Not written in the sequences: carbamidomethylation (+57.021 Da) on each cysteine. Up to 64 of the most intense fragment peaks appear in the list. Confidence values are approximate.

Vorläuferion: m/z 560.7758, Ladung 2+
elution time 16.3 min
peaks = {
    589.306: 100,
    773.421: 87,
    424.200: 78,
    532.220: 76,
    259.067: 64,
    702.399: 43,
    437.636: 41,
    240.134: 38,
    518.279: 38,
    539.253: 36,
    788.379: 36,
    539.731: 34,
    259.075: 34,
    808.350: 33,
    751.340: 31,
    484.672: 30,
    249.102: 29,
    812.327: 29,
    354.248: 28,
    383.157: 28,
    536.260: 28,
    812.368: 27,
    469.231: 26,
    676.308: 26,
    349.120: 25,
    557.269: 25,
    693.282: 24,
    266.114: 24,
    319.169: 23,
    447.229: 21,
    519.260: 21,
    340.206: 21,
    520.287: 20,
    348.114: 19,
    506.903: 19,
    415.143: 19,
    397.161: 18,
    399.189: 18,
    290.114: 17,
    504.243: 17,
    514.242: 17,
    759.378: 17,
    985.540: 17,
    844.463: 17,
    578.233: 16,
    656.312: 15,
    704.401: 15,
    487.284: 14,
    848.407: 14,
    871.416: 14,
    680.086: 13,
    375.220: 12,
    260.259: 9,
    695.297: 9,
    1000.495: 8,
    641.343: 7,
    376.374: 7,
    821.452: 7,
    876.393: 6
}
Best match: EM(ox)AALAAQSGR
Match probability: 0.99
Also possible: none
Mods: oxidation on M2 | Calculated monoisotopic mass: 1119.5343 Da | Precursor error: +2.5 ppm | Cleavages seen: 6 of 10 | Protein: 3-hydroxyisobutyrate dehydrogenase (CCNA_01645, A0A0H3C9X7) | Residues: 101-111 | Taxon: Caulobacter vibrioides | Neutral mass: 1119.537 Da | Stretches of unproven order: E1-M2, S9-R11
Assignments: 589.306: y6+, 773.421: y8+, 702.399: y7+, 259.075: b2-H2O+, 319.169: y3+, 447.229: y4+, 290.114: internal M(ox)AA, 514.242: b5-H2O+, 844.463: y9+, 656.312: b7-H2O+

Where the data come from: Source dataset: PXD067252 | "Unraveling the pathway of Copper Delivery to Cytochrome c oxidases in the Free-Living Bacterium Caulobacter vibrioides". Source species: Caulobacter vibrioides NA1000. Conditions of this sample: strain: NA1000; material: whole cells. Digestion protease: trypsin. Which instrument? timsTOF Pro.